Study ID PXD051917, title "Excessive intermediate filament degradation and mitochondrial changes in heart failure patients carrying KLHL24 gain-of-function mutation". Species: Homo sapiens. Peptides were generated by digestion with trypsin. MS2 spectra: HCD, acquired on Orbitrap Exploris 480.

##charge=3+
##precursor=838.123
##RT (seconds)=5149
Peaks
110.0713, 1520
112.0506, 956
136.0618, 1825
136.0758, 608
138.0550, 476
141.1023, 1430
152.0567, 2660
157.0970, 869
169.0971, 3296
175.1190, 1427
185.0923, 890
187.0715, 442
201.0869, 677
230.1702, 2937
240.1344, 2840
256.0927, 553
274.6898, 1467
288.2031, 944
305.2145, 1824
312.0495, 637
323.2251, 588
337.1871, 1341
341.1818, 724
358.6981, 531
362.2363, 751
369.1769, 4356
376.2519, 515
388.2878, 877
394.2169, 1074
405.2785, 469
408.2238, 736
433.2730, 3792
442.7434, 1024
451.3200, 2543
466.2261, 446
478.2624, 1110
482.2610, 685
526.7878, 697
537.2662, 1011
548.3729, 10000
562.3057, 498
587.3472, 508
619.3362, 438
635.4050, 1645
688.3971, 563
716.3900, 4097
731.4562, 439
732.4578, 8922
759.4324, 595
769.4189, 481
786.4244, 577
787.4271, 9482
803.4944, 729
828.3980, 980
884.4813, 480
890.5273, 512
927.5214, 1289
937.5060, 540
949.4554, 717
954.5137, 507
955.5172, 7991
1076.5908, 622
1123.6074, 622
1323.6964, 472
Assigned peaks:
451.3200 → y1
548.3729 → y2
274.6898 → y2++
635.4050 → y3
732.4578 → y4
803.4944 → y5
890.5273 → y6
1076.5908 → y8
362.2363 → b1
433.2730 → b2
587.3472 → b4
716.3900 → b5
787.4271 → b6
884.4813 → b7
955.5172 → b8
1123.6074 → b10
1323.6964 → b12
954.5137 → y17-H2O++
769.4189 → b6-H2O
937.5060 → b8-H2O
405.2785 → a2
688.3971 → a5
759.4324 → a6
927.5214 → a8
141.1023 → internal-AP-CO
157.0970 → internal-PS-CO
169.0971 → internal-AP
185.0923 → internal-PS
187.0715 → internal-GE
201.0869 → internal-EA
240.1344 → internal-APA
337.1871 → internal-APAP
369.1769 → internal-EAPA
408.2238 → internal-PAPAA
482.2610 → internal-PAAEL
537.2662 → internal-PAPAAE
305.2145 → whole tag
ID: (tmtpro)-GAPGEAPAPAAELGESAPSPK(tmtpro)
Conf.: confident
Monoisotopic mass: 2511.3466 Da; Backbone bonds with an ion: 16 of 20; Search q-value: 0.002; Precursor neutral mass: 2511.347 Da; Peptide ends: one end was not made by the enzyme; Stretches of unproven order: P3-G4, P9-A10, A11-E12, G14-E15